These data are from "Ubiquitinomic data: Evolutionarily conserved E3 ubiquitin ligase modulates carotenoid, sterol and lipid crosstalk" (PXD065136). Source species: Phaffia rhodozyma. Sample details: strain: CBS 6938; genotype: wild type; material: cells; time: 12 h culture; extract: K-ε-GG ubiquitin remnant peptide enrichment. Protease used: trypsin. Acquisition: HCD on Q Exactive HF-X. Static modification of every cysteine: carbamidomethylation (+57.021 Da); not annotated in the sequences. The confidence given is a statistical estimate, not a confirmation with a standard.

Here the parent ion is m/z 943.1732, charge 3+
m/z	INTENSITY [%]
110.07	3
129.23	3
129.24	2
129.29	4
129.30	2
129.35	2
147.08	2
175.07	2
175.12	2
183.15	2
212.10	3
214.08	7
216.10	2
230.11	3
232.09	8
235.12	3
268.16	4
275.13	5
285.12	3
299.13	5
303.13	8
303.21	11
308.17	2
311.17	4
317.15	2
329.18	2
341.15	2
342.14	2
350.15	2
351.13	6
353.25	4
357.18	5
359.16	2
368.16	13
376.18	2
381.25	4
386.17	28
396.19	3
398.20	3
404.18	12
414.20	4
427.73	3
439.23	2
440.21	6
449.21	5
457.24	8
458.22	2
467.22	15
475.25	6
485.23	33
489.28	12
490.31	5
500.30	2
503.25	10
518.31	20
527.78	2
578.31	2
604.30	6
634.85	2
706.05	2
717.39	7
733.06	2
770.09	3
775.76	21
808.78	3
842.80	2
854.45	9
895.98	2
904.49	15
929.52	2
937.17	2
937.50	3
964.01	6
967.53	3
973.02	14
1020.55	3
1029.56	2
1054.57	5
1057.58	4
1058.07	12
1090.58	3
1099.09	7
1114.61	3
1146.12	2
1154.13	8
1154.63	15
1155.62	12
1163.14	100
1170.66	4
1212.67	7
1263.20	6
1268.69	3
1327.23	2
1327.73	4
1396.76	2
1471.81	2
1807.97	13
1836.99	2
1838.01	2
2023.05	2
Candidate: SSGATVPIGIHPSNLQITSLHLDADRK
Assignment confidence: 99%
Mods: none
Chemical formula: C122H203N37O40
Precursor mass error: -0.4 ppm
Share of listed intensity explained: 73%
Bond coverage: 20 of 26
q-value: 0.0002
Neutral mass: 2826.498 Da
Stretches of unproven order: P12-L15, A24-D25, R26-K27
Interpreted peaks: 110.07 H immonium; 147.08 a2; 175.07 b2; 212.10 int. GAT-H2O; 214.08 b3-H2O; 216.10 int. SGA; 230.11 int. GAT; 232.09 b3; 235.12 int. HP; 268.16 int. PIG; 275.13 a4; 285.12 b4-H2O; 299.13 int. PSN; 303.13 b4; 303.21 y2; 308.17 int. GIH; 317.15 int. SGAT; 329.18 int. GATV; 376.18 a5; 381.25 int. PIGI; 386.17 b5-H2O; 404.18 b5; 427.73 y7^2; 439.23 int. TSLH; 475.25 a6; 485.23 b6-H2O; 489.28 y4; 503.25 b6; 518.31 int. PIGIH; 527.78 y9^2; 578.31 y10^2; 604.30 y5; 634.85 y11^2; 717.39 y6; 854.45 y7; 895.98 y16-NH3^2; 904.49 y16^2; 937.17 precursor-H2O^3; 937.50 precursor-NH3^3; 964.01 y17-H2O^2; 967.53 y8; 973.02 y17^2; 1020.55 b11; 1029.56 y18^2; 1054.57 y9; 1058.07 y19^2; 1114.61 y20^2; 1154.13 y21-H2O^2; 1154.63 y21-NH3^2; 1155.62 y10; 1163.14 y21^2; 1212.67 y22^2; 1263.20 y23^2; 1268.69 y11; 1327.23 y25^2; 1327.73 y25^2 M+1; 1396.76 y12; 1807.97 y16